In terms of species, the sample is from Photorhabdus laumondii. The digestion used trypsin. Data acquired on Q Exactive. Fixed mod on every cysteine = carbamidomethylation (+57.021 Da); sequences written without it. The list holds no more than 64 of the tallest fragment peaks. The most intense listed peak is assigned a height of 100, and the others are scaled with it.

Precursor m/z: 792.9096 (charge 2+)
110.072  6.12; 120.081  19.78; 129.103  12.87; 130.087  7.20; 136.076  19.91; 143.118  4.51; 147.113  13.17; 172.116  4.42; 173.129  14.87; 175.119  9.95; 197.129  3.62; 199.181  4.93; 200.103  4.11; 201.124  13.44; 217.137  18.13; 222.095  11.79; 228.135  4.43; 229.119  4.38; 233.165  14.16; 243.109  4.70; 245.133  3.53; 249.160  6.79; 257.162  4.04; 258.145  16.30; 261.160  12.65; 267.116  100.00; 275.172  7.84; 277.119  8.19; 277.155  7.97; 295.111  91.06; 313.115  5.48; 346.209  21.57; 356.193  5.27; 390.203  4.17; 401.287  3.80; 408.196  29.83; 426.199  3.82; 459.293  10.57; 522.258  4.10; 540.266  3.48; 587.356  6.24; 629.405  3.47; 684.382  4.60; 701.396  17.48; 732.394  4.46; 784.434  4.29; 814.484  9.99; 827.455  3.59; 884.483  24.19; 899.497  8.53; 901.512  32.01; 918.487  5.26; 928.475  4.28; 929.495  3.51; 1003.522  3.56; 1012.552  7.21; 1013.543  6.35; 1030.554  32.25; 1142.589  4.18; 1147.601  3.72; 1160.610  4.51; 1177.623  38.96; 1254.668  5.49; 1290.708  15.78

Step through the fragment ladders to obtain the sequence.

Precursor neutral mass is 1583.805 Da (m/z 792.9096, charge state 2+).

Take water plus a proton (19.018) as the start and read the y series from the C-terminus:
y1 147.113: +128.095 = K
y2 275.172: +128.059 = Q
y3 346.209: +71.037 = A
y4 459.293: +113.084 = L/I
y5 587.356: +128.063 = Q
y6 701.396: +114.040 = N
y7 814.484: +113.088 = L/I
y8 901.512: +87.028 = S
y9 1030.554: +129.042 = E
y10 1177.623: +147.069 = F
y11 1290.708: +113.085 = L/I
Delta mass, final y ion to intact peptide (MH+): 294.10 = tentatively F + M(+15.99), or M + Y, order unknown

b series, N-terminal end first, starting from the mass of a proton (1.007):
b2 295.111: +294.104 = tentatively F + M(+15.99), or M + Y, order unknown
b3 408.196: +113.085 = L/I

So far the sequence reads [294.104]LFESLNQLAQK, with masses in place of the unread parts. Read L as L or I.

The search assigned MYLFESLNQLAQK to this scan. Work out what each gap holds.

MY accounts for the 294.104 gap (calc. 294.104).
Calculated mass 1583.802 Da; observed 1583.805 Da.

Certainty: high
Fragment ions: y1 at 147.113, y2 at 275.172, y3 at 346.209, y4 at 459.293, y5 at 587.356, y6 at 701.396, y7 at 814.484, y8 at 901.512, y9 at 1030.554, y10 at 1177.623, y11 at 1290.708, b2 at 295.111, b3 at 408.196, y1-H2O at 129.103, y1-NH3 at 130.087, y2-H2O at 257.162, y2-NH3 at 258.145, y8-NH3 at 884.483, y9-H2O at 1012.552, a2 at 267.116, int(SL-CO) at 173.129, int(AQ) at 200.103, int(SL) at 201.124, int(LN) at 228.135, int(LF-CO) at 233.165, int(NQ) at 243.109, int(YL-CO) at 249.160, int(LF) at 261.160, int(FE) at 277.119, int(YL) at 277.155, int(LNQ) at 356.193, int(LFE) at 390.203, immonium F at 120.081, immonium Y at 136.076, y9-H2O 13C at 1013.543